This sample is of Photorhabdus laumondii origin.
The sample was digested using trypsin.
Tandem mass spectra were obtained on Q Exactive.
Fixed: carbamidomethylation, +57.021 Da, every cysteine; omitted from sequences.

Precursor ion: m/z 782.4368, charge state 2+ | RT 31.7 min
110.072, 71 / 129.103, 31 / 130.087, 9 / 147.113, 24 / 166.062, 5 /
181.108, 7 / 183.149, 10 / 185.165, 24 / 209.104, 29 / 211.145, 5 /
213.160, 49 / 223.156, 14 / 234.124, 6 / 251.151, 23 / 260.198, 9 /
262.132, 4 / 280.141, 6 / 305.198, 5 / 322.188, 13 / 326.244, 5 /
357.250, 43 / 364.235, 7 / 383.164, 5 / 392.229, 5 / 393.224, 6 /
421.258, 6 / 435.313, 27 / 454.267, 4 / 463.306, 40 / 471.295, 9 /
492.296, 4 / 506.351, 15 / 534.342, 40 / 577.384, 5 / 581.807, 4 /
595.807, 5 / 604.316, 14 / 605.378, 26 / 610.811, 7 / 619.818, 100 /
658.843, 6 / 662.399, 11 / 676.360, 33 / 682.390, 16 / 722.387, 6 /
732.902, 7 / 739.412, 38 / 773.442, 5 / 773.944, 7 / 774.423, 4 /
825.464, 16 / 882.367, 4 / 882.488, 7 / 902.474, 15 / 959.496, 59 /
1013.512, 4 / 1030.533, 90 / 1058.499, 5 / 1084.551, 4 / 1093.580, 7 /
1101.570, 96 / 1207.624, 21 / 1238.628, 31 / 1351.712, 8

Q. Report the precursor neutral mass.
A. The neutral mass is 1562.859 Da, from (m/z − 1.00728) × 2.

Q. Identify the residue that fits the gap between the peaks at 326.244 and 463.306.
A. For a gap of 137.062, the match is histidine (H), with residue mass 137.059.

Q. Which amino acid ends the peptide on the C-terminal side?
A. The residue is lysine (K).

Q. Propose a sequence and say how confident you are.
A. VLLHAAGYGPNNPLK
Est. probability: 0.99

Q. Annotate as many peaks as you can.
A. 147.113 y1; 260.198 y2; 357.250 y3; 471.295 y4; 682.390 y6; 739.412 y7; 902.474 y8; 959.496 y9; 1030.533 y10; 1101.570 y11; 1238.628 y12; 619.818 y12(2+); 1351.712 y13; 676.360 y13(2+); 732.902 y14(2+); 213.160 b2; 326.244 b3; 463.306 b4; 534.342 b5; 605.378 b6; 662.399 b7; 825.464 b8; 882.488 b9; 1093.580 b11; 1207.624 b12; 604.316 b12(2+); 129.103 y1-18; 130.087 y1-17; 454.267 y4-17; 722.387 y7-17; 1013.512 y10-17; 1084.551 y11-17; 595.807 b12-17(2+); 185.165 a2; 435.313 a4; 506.351 a5; 577.384 a6; 181.108 internal-HA-28; 183.149 internal-PL-28; 209.104 internal-HA; 211.145 internal-PL; 223.156 internal-LH-28; 251.151 internal-LH; 280.141 internal-HAA; 322.188 internal-LHA; 364.235 internal-LLH; 383.164 internal-GPNN; 393.224 internal-LHAA; 110.072 Imm-H

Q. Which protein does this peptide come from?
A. Oligopeptide ABC transporter substrate-binding protein OppA (GPY51_02225, A0A6L9JFF4), residues 369 to 383.